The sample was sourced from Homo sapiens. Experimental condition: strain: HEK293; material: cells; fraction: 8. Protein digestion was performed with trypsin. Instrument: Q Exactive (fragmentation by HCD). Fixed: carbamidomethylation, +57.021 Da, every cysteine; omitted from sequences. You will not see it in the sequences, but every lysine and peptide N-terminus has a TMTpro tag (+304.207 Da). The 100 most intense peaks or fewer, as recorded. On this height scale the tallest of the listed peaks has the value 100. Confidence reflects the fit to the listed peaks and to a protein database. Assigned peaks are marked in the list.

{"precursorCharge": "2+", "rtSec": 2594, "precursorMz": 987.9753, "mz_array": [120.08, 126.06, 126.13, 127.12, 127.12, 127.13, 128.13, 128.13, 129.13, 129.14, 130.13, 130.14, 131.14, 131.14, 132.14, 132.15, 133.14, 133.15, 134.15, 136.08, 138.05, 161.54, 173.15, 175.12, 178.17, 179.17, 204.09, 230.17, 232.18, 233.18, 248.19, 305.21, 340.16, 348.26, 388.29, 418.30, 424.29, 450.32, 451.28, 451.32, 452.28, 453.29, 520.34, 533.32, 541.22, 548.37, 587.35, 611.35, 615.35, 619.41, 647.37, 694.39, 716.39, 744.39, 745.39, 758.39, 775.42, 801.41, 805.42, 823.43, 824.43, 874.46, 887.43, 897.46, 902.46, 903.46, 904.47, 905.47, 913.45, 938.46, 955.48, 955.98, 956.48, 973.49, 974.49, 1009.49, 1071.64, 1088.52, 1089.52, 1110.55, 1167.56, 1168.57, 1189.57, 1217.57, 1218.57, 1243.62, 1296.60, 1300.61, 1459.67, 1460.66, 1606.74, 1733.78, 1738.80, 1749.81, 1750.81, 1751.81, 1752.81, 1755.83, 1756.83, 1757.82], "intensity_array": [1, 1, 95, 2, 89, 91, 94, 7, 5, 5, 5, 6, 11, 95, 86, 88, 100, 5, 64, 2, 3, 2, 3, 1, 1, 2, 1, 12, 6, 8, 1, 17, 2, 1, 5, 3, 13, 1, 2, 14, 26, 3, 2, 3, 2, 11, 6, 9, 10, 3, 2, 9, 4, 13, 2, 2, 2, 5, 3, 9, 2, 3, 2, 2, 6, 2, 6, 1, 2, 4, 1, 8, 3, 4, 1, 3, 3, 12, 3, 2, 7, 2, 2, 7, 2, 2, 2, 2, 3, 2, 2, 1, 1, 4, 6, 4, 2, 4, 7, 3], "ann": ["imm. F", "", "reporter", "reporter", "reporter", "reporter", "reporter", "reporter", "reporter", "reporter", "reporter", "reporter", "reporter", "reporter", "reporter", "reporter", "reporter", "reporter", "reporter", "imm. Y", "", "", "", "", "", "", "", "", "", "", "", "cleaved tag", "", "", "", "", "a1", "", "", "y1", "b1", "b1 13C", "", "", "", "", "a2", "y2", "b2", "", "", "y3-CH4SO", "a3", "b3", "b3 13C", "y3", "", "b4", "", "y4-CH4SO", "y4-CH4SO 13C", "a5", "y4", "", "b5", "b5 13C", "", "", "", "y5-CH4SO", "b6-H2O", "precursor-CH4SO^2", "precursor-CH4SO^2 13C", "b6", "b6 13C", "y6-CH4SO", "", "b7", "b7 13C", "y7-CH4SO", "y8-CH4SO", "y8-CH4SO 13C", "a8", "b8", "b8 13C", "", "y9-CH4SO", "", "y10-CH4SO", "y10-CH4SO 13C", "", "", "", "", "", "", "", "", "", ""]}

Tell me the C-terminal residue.
Residue: lysine (K).

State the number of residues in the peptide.
11 residues in total.

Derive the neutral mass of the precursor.
Applying (m/z − 1.00728) × 2 yields 1973.936 Da.

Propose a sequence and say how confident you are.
{"FYEGTADEM(ox)CK": "99%"}

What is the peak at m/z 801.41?
You are looking at b4 at m/z 801.41, which corresponds to the first 4 residues (FYEG), charge 1+.

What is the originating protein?
Hydroxyacylglutathione hydrolase, mitochondrial (HAGH, Q16775), residues 192 to 202.

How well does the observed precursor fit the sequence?
The calculated m/z comes out at 987.9753, for an error of 0.0 ppm.